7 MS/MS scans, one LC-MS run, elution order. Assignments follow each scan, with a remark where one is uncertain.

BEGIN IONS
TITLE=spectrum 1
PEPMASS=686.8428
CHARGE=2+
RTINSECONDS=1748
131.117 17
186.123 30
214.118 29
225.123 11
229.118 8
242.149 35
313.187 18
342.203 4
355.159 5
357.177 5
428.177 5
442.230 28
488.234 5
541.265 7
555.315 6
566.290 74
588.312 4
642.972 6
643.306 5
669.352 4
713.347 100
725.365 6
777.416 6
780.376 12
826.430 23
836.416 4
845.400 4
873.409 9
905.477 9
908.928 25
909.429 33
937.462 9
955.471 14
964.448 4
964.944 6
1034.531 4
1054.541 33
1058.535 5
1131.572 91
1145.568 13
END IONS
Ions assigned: no assignments
Peptide call: none found
Precursor neutral mass: 1371.671 Da
Seems to contain ions of: LQAGEGEEVSGYLHVQADR, 3+, precursor 686.67. Ions: 242.149 = b2, 313.187 = b3, 588.312 = y5, 725.365 = y6, 1058.535 = y9, 1145.568 = y10

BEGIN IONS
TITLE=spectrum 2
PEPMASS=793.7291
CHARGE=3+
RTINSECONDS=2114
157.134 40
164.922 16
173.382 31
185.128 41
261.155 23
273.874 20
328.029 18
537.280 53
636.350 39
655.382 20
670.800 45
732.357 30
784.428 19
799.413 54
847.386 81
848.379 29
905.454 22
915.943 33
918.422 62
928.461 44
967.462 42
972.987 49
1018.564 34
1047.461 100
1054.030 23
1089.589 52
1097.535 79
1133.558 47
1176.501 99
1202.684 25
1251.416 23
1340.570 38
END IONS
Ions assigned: no assignments
Peptide call: no reliable match
Precursor neutral mass: 2378.165 Da

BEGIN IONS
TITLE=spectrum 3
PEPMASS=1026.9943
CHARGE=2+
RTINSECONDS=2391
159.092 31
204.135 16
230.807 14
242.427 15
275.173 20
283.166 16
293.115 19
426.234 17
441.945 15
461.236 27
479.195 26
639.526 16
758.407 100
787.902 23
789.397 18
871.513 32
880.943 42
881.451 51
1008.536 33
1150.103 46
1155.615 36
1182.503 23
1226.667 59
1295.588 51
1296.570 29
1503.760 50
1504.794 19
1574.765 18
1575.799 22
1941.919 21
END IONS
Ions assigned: no assignments
Peptide call: not identified
Precursor neutral mass: 2051.974 Da

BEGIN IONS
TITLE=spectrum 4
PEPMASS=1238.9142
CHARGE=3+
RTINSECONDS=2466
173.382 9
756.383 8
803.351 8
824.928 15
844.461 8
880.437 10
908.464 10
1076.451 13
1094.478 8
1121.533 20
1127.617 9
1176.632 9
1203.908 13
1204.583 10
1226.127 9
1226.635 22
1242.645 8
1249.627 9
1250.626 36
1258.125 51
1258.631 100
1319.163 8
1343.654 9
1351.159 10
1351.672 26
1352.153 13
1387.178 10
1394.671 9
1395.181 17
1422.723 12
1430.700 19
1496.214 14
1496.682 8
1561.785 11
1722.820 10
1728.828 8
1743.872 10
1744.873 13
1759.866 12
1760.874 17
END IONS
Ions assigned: no assignments
Peptide call: not identified
Precursor neutral mass: 3713.721 Da

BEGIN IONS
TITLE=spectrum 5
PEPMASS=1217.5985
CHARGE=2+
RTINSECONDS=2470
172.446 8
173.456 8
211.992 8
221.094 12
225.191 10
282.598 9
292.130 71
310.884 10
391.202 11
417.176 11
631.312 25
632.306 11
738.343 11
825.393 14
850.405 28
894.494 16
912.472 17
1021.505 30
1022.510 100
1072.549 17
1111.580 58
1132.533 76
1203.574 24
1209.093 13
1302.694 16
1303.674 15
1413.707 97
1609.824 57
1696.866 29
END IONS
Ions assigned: 738.343 = y5, 825.393 = y6 +S, 1609.824 = b13, 1696.866 = b14 +S, 1209.093 = p-NH3 2+
Peptide call: TPDEIERQVQWARSFTWER
Certainty: low, 50%
Precursor neutral mass: 2433.182 Da

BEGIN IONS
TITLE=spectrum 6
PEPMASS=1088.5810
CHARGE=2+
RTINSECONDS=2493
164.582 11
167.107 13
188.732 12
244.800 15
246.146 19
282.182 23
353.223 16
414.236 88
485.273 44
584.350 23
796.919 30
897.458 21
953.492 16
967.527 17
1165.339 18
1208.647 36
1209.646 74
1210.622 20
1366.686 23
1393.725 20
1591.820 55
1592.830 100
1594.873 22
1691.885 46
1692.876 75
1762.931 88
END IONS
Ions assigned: no assignments
Peptide call: no peptide assigned
Precursor neutral mass: 2175.147 Da

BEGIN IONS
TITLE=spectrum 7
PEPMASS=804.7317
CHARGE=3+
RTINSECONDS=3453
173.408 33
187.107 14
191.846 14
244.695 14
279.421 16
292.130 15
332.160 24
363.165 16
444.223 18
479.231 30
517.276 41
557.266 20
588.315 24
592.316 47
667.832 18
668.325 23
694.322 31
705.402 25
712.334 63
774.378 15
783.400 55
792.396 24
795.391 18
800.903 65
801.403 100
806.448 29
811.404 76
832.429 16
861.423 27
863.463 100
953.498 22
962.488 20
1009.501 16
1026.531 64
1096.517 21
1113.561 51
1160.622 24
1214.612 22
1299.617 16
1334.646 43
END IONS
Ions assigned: no assignments
Peptide call: unassigned
Precursor neutral mass: 2411.173 Da
Seems to contain ions of: VSYYQAVPTSTTSYGTIINSMK, 3+, precursor 804.40. Ions: 187.107 = b2, 479.231 = y4, 592.316 = y5, 712.334 = b6, 806.448 = y7, 811.404 = b7, 863.463 = y8, 1009.501 = b9, 1026.531 = y9, 1113.561 = y10, 1214.612 = y11

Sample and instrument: The sample was prepared from Ferrimicrobium acidiphilum DSM 19497. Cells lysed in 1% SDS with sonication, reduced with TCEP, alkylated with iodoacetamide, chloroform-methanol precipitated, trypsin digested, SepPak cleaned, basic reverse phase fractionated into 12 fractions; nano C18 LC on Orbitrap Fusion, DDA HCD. Recorded for this sample: strain: DSM 19497; material: cells. The protein sample was treated with trypsin for digestion. Spectra from Orbitrap Fusion, fragmentation method HCD.